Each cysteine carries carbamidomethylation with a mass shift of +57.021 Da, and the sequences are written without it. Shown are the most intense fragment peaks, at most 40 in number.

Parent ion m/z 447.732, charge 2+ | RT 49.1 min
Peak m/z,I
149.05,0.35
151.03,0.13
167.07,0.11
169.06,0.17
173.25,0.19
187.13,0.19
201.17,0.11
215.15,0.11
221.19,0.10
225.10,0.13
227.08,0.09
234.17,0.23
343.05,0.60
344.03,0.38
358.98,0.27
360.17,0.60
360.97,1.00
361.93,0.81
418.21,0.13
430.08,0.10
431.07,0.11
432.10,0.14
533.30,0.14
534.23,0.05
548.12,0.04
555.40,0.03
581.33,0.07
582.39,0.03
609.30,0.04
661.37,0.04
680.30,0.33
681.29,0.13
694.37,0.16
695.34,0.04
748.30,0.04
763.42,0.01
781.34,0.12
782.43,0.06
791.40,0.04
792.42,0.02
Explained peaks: y2 at 234.17; y4 at 418.21; y5 at 533.30; y6 at 680.30; y7 at 781.34; b2 at 215.15; b5 at 548.12; b6 at 661.37; b7 at 748.30; y7-H2O at 763.42; a2 at 187.13; y5 isotope at 534.23; y6 isotope at 681.29; y7 isotope at 782.43
Possible peptides:
1. (+42.01)-ATFDAISK, probable, 90%
Elemental formula: C40H63N9O14
Calculated mass: 893.4494 Da
Protein: Small ribosomal subunit protein uS5 (rps2, Q6NWC3)
Location: 225-232
Protein's organism: Danio rerio
Order taken from the database: none

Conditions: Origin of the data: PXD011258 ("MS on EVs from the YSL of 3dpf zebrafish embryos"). Organism: Danio rerio. The sample: material: extracellular vesicles. Digestion enzyme: trypsin. Instrument: LTQ Orbitrap, HCD. The fragment scans are low resolution (about ±0.5 m/z).